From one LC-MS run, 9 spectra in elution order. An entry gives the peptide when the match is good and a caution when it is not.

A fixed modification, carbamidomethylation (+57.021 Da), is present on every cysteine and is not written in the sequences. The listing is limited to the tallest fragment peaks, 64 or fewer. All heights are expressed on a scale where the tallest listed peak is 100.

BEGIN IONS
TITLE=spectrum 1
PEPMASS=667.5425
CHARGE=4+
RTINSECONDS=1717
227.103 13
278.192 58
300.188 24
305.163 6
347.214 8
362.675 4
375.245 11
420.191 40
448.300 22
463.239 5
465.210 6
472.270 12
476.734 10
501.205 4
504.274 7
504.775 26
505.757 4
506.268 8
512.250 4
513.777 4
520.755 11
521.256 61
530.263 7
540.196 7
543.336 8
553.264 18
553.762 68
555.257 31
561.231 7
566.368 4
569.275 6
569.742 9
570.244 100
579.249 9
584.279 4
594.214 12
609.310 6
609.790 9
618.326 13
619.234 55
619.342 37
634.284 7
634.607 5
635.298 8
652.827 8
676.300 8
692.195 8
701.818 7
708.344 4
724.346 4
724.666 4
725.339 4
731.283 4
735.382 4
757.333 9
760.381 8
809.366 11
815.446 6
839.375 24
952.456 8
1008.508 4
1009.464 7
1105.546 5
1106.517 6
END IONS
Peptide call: R(+6)HPPDDDLSQDS(ph)PEQEASK(+4)S(ph)PR(+6) (strong); alternatively R(+6)HPPDDDLSQDS(ph)PEQEAS(ph)K(+4)SPR(+6) (very weak)
Same sequence; the site is what is uncertain.
Calculated monoisotopic mass: 2666.1351 Da
Error: +2.2 ppm
Cleavages seen: 9 of 21
From protein: Forkhead box protein J2 (FOXJ2, Q9P0K8)
Explained peaks for the first candidate:
- y2, 278.19
- b2, 300.19
- b5^2, 305.16
- y3-H3PO4, 347.21
- b6^2, 362.68
- b7^2, 420.19
- b8^2, 476.73
- int. PPDDD, 540.20
- y5-H3PO4, 566.37
- b10^2, 584.28
- y10^2, 609.79
- b12-H3PO4^2, 676.30
- y12-H3PO4^2, 701.82
- b6, 724.35
- y6, 735.38
- y14-H3PO4^2, 809.37
- b7, 839.38
- b8, 952.46

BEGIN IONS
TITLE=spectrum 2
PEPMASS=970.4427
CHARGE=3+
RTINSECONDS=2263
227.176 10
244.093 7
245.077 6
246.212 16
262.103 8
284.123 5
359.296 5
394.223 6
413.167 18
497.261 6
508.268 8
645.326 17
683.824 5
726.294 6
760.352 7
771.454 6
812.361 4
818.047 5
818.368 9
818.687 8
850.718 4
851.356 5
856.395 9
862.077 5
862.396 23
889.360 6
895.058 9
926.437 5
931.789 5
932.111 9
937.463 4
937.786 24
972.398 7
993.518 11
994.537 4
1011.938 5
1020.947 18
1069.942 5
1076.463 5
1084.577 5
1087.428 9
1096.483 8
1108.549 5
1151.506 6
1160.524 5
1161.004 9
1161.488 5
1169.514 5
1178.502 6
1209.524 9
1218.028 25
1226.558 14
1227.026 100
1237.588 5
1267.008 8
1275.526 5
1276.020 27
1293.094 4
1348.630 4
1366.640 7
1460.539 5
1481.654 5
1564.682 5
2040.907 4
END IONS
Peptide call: LLK(+4)PGEEPSEYT(ph)DEEDTK(+4)DHNK(+4)QD (strong); alternatively LLK(+4)PGEEPS(ph)EYTDEEDTK(+4)DHNK(+4)QD (very weak)
Same sequence; the site is what is uncertain.
Calculated monoisotopic mass: 2908.3041 Da
Error: +0.7 ppm
Cleavages seen: 14 of 23
From protein: Membrane-associated progesterone receptor component 2 (PGRMC2, O15173)
Explained peaks for the first candidate:
- b2, 227.18
- y2-H2O, 244.09
- y2-NH3, 245.08
- int. LK(+4), 246.21
- y2, 262.10
- int. PGE, 284.12
- b3, 359.30
- y3, 394.22
- int. PGEE, 413.17
- y8^2, 497.26
- y4, 508.27
- y5, 645.33
- y11^2, 683.82
- y6, 760.35
- b7, 771.45
- y22^3, 895.06
- precursor-H3PO4^3, 937.79
- y8, 993.52
- y17-H3PO4^2, 1020.95
- y17^2, 1069.94
- b10, 1084.58
- y9, 1108.55
- y20-H3PO4^2, 1178.50
- y21-H3PO4^2, 1227.03
- y10, 1237.59
- y21-H2O^2, 1267.01
- y21^2, 1276.02
- y22-H3PO4^2, 1293.09
- y11-H2O, 1348.63
- y11, 1366.64
- y12, 1481.65
- y13-H3PO4, 1564.68
- y17-H3PO4, 2040.91

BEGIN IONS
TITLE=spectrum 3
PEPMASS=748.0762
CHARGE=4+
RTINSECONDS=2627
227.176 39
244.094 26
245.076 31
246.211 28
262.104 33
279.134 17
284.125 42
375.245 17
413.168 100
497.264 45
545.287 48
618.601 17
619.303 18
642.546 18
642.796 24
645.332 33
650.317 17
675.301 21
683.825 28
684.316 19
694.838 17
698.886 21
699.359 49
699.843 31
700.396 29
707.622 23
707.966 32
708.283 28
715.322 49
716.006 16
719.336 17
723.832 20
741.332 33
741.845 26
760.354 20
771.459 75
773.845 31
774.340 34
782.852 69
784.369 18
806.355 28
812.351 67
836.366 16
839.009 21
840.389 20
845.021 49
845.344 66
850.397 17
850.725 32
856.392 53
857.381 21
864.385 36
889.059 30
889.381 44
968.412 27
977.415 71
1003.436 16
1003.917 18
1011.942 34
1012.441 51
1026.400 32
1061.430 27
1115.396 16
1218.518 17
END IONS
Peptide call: LLK(+4)PGEEPS(ph)EYT(ph)DEEDTK(+4)DHNK(+4)QD (strong)
Calculated monoisotopic mass: 2988.2704 Da
Error: +1.8 ppm
Cleavages seen: 9 of 23
From protein: Membrane-associated progesterone receptor component 2 (PGRMC2, O15173)
Explained peaks:
- b2, 227.18
- y2-H2O, 244.09
- y2-NH3, 245.08
- y2, 262.10
- int. PGE, 284.13
- int. PGEE, 413.17
- y8^2, 497.26
- y10^2, 619.30
- y5, 645.33
- y11-NH3^2, 675.30
- y11^2, 683.83
- y12^2, 741.33
- y6, 760.35
- b7, 771.46
- y13-H3PO4^2, 782.85
- y14-H3PO4^2, 864.39

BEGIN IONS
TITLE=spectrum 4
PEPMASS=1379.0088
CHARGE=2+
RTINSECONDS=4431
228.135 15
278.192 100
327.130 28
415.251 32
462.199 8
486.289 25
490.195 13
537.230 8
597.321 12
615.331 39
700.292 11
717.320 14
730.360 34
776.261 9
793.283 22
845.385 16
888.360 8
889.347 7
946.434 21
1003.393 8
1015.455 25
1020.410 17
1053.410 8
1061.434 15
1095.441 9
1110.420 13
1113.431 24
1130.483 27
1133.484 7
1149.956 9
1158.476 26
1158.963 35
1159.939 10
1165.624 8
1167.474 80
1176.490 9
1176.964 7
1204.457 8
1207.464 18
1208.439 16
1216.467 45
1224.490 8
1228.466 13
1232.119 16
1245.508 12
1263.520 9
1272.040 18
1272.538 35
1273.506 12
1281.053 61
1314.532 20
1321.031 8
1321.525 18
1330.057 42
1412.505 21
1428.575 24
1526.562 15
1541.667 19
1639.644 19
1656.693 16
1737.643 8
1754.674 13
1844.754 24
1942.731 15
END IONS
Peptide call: INPDNYGMDLNS(ph)DDS(ph)TDDEAHPR(+6) (strong)
Calculated monoisotopic mass: 2756.0042 Da
Error: -0.4 ppm
Cleavages seen: 12 of 22
From protein: Inner centromere protein (INCENP, Q9NQS7)
Explained peaks:
- b2, 228.14
- y2, 278.19
- int. NPD, 327.13
- y3, 415.25
- y4, 486.29
- int. PDNY, 490.20
- b5-NH3, 537.23
- y5-H2O, 597.32
- y5, 615.33
- b6-NH3, 700.29
- b6, 717.32
- y6, 730.36
- y7, 845.39
- b8-NH3, 888.36
- y8, 946.43
- y9-H3PO4, 1015.46
- b9, 1020.41
- y19-H3PO4^2, 1110.42
- y9, 1113.43
- y10-H3PO4, 1130.48
- y21-H3PO4^2, 1216.47
- y10, 1228.47
- y11-H3PO4, 1245.51
- y12-H3PO4, 1412.51
- y13-H3PO4, 1526.56
- y14-H3PO4, 1639.64
- y15-H3PO4, 1754.67
- y17-H3PO4, 1942.73

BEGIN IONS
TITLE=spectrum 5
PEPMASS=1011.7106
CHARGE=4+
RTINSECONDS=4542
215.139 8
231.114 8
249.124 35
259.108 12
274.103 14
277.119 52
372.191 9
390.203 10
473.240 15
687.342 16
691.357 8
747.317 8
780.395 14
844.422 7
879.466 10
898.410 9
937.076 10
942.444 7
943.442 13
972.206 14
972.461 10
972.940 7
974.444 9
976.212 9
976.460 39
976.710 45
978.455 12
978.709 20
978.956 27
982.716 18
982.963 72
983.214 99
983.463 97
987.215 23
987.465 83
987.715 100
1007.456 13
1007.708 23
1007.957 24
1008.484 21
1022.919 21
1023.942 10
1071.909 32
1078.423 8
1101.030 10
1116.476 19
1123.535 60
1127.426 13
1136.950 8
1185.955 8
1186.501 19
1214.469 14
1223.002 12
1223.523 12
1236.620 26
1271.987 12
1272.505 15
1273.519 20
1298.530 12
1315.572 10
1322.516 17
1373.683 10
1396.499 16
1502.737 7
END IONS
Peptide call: K(+4)ELNS(ph)NHDGADETSEK(+4)EQQEAIEHIDEVQNEIDR(+6) (very weak); alternatively K(+4)ELNSNHDGADETS(ph)EK(+4)EQQEAIEHIDEVQNEIDR(+6) (very weak); alternatively K(+4)ELNSNHDGADET(ph)SEK(+4)EQQEAIEHIDEVQNEIDR(+6) (very weak)
Same sequence; the site is what is uncertain.
Explained peaks for the first candidate:
- y11^2, 687.34
- y6, 780.40
- y7, 879.47
- b25^3, 974.44
- precursor-H3PO4^4, 987.22
- precursor-H3PO4^4 isotope, 987.47
- precursor-H3PO4^4 2nd isotope, 987.72
- precursor-NH3^4, 1007.46
- precursor-NH3^4 isotope, 1007.71
- precursor-NH3^4 2nd isotope, 1007.96
- y18^2, 1101.03
- y9, 1123.54
- y10, 1236.62
- y11, 1373.68
- y12, 1502.74

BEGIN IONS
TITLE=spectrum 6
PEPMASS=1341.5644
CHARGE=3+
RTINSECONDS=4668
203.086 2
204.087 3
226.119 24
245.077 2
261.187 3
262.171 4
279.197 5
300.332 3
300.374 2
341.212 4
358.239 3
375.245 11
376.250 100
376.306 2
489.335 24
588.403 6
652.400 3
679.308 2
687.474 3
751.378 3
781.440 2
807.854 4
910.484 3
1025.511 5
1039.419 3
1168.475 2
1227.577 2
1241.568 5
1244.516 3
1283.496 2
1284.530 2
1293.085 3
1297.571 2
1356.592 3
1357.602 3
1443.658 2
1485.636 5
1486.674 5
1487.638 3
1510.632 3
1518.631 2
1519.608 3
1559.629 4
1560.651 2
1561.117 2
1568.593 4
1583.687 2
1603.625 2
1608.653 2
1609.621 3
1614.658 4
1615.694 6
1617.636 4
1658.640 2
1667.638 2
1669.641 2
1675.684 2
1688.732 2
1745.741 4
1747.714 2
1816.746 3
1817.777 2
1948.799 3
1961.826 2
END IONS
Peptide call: MAPPPK(+4)EVEEDSEDEEMSEDEEDDS(ph)SGEEVVIPQK(+4) (weak); alternatively MAPPPK(+4)EVEEDSEDEEMSEDEEDDSS(ph)GEEVVIPQK(+4) (weak)
Same sequence; the site is what is uncertain.
From protein: Nucleolin (NCL, P19338)
Explained peaks for the first candidate:
- b2, 203.09
- int. PQ, 226.12
- int. ED, 245.08
- y2-H2O, 261.19
- y2-NH3, 262.17
- y2, 279.20
- y3-H2O, 358.24
- y3, 376.25
- y4, 489.34
- y5, 588.40
- int. PPPK(+4)EV, 652.40
- y6, 687.47
- y20^2, 1168.48
- b11, 1227.58
- b13, 1443.66
- y13, 1486.67
- y14, 1615.69

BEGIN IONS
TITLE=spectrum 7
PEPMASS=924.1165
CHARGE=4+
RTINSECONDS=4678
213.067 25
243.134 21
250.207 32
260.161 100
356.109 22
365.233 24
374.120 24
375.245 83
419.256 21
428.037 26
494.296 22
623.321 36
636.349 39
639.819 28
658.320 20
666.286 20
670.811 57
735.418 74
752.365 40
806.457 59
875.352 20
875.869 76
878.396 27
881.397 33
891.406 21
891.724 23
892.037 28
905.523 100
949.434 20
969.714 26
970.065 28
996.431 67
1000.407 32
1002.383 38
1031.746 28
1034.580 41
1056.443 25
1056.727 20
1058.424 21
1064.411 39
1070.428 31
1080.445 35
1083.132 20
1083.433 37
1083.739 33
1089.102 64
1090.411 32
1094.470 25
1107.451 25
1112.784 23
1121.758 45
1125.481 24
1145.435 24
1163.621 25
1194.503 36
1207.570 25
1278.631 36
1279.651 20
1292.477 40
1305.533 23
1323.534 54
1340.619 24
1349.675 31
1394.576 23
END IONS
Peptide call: TR(+6)DDGDEEGLLTHS(ph)EEELEHS(ph)QDTDADDGALQ (very weak); alternatively TR(+6)DDGDEEGLLTHS(ph)EEELEHSQDT(ph)DADDGALQ (very weak); alternatively TR(+6)DDGDEEGLLT(ph)HSEEELEHS(ph)QDTDADDGALQ (very weak)
Same sequence; the site is what is uncertain.
Explained peaks for the first candidate:
- y2-NH3, 243.13
- y2, 260.16
- b6, 666.29
- b17^2, 1000.41
- b25^3, 1002.38
- b27^3, 1064.41
- b10, 1094.47
- b29^3, 1121.76
- b30^3, 1145.44
- b11, 1207.57

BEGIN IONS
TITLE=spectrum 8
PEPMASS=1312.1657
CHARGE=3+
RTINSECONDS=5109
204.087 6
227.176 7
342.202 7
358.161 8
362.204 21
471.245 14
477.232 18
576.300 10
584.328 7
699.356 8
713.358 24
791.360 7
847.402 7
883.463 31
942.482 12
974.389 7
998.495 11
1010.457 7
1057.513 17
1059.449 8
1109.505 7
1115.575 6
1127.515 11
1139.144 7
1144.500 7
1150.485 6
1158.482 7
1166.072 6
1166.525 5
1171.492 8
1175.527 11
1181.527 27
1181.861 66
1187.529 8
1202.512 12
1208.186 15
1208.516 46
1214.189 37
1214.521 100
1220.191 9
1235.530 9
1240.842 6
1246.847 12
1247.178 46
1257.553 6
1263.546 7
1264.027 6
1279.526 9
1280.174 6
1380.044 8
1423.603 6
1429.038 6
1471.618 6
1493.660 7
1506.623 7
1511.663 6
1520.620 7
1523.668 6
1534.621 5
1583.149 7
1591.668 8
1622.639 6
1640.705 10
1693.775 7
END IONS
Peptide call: ILDELDKDDS(ph)THESLS(ph)QES(ph)ES(ph)EEDGIHVDSQK (very weak); alternatively ILDELDKDDSTHES(ph)LS(ph)QES(ph)ES(ph)EEDGIHVDSQK (very weak); alternatively ILDELDKDDST(ph)HESLS(ph)QES(ph)ES(ph)EEDGIHVDSQK (very weak); alternatively ILDELDKDDS(ph)THES(ph)LSQES(ph)ES(ph)EEDGIHVDSQK (very weak)
Same sequence; the site is what is uncertain.
From protein: RNA polymerase II-associated protein 3 (RPAP3, Q9H6T3)
Explained peaks for the first candidate:
- b2, 227.18
- b3, 342.20
- int. LDE, 358.16
- y3, 362.20
- b4, 471.25
- y4, 477.23
- y5, 576.30
- b5, 584.33
- b6, 699.36
- y6, 713.36
- b15-H3PO4^2, 847.40
- y8, 883.46
- b8, 942.48
- y9, 998.50
- b9, 1057.51
- b18-H3PO4^2, 1059.45
- y13-H2O, 1534.62
- b13, 1591.67
- b15-H3PO4, 1693.78

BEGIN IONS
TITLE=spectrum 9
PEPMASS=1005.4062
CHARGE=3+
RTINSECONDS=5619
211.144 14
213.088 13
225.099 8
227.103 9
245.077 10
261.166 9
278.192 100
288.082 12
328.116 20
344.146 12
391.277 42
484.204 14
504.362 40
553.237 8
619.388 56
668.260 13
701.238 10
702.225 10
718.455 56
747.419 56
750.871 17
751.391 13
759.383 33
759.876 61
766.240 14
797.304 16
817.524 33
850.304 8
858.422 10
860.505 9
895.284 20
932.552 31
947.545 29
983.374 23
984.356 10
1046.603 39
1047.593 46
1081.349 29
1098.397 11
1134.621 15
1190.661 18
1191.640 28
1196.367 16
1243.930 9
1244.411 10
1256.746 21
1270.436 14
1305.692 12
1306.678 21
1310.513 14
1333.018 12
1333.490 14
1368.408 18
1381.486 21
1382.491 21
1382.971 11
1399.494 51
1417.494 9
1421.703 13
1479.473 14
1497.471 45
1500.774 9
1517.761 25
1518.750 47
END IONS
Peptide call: HSTS(ph)GTDEGEDGDEPDDGSNDVVDLLPR(+6) (weak); alternatively HST(ph)SGTDEGEDGDEPDDGSNDVVDLLPR(+6) (very weak); alternatively HSTSGT(ph)DEGEDGDEPDDGSNDVVDLLPR(+6) (very weak); alternatively HS(ph)TSGTDEGEDGDEPDDGSNDVVDLLPR(+6) (very weak)
Same sequence; the site is what is uncertain.
From protein: Cytoskeleton-associated protein 5 (CKAP5, Q14008)
Explained peaks for the first candidate:
- int. LP, 211.14
- int. PD, 213.09
- b2, 225.10
- int. EP, 227.10
- int. DE, 245.08
- y2-NH3, 261.17
- y2, 278.19
- int. DGD, 288.08
- int. PDD, 328.12
- y3, 391.28
- y4, 504.36
- b6-H3PO4, 553.24
- y5, 619.39
- b7-H3PO4, 668.26
- y6, 718.46
- y14-NH3^2, 750.87
- y14^2, 759.38
- b7, 766.24
- b8-H3PO4, 797.30
- y7, 817.52
- b8, 895.28
- y8, 932.55
- b10-H3PO4, 983.37
- y9, 1046.60
- b10, 1081.35
- b11-H3PO4, 1098.40
- y11, 1190.66
- b11, 1196.37
- b13-H3PO4, 1270.44
- b14-H3PO4, 1399.49
- b14, 1497.47
- y14, 1517.76

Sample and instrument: The sample was obtained from Homo sapiens. Sample details: strain: Jurkat (CD22BBz CAR clone) co-incubated with NALM6; material: cells; time: 15 min co-incubation; extract: phosphopeptides (TiO2 and Fe-NTA enrichment); fraction: high pH fraction 6. Proteolytic enzyme: trypsin. MS/MS on Q Exactive HF-X, fragmentation by HCD.